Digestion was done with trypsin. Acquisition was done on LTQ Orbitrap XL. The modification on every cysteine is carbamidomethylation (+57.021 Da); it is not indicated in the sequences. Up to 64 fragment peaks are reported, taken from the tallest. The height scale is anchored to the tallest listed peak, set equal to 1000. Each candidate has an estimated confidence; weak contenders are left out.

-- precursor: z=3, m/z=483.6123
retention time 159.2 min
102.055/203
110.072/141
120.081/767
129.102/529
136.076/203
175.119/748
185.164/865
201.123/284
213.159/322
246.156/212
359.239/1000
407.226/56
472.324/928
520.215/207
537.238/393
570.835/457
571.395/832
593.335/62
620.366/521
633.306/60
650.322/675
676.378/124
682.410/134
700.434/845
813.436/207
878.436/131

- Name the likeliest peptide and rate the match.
  QEHAALVEVILAR
Reliability: firm
Not ruled out: nothing close

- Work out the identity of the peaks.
  y1 175.119 | y2 246.156 | y3 359.239 | y4 472.324 | y5 571.395 | y6 700.434 | b5 537.238 | b6 650.322 | b8 878.436 | b5-NH3 520.215 | b11-H2O^2 593.335 | internal LV-CO 185.164 | internal LV 213.159 | Imm-E 102.055 | Imm-H 110.072

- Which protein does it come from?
  DNA-binding transcriptional repressor (csiR, Q88IU1), residues 187 to 199.

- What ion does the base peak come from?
  mz=359.239; ion=y3; description=the last 3 residues (LAR), charge 1+